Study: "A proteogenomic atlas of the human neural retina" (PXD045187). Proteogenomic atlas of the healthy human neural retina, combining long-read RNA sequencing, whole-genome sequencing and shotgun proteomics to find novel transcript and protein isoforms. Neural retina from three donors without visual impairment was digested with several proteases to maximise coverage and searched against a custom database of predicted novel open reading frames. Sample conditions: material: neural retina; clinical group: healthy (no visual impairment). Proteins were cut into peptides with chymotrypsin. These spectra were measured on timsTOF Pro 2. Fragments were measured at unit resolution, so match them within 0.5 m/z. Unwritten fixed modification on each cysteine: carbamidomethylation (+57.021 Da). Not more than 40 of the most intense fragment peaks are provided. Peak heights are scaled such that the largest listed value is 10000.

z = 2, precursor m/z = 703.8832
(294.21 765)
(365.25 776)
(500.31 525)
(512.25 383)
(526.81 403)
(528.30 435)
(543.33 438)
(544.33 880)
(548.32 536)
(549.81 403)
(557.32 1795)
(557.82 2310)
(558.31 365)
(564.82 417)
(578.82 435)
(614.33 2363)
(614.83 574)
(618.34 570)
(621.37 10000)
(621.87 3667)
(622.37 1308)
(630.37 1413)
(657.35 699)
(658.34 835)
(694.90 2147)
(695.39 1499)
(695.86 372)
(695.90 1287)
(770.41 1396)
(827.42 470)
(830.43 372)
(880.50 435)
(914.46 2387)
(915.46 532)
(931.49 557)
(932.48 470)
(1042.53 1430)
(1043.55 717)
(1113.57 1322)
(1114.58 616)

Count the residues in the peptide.
It contains 12 residues.

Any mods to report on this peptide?
No modifications to list.

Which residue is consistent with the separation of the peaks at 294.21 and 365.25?
A gap of 71.04 fits alanine (A), residue mass 71.04.

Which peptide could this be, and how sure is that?
RIEEELGSKAKF
Conf.: 99%

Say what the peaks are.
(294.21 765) [y2]
(365.25 776) [y3]
(500.31 525) [a4]
(512.25 383) [none]
(526.81 403) [none]
(528.30 435) [b4]
(543.33 438) [none]
(544.33 880) [none]
(548.32 536) [none]
(549.81 403) [none]
(557.32 1795) [b10(2+)]
(557.82 2310) [none]
(558.31 365) [none]
(564.82 417) [none]
(578.82 435) [none]
(614.33 2363) [none]
(614.83 574) [none]
(618.34 570) [none]
(621.37 10000) [b11(2+)]
(621.87 3667) [none]
(622.37 1308) [none]
(630.37 1413) [none]
(657.35 699) [b5]
(658.34 835) [none]
(694.90 2147) [parent-18(2+)]
(695.39 1499) [none]
(695.86 372) [none]
(695.90 1287) [none]
(770.41 1396) [b6]
(827.42 470) [b7]
(830.43 372) [none]
(880.50 435) [none]
(914.46 2387) [b8]
(915.46 532) [b8 M+1]
(931.49 557) [none]
(932.48 470) [none]
(1042.53 1430) [b9]
(1043.55 717) [b9 M+1]
(1113.57 1322) [b10]
(1114.58 616) [b10 M+1]

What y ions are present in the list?
y2 and y3.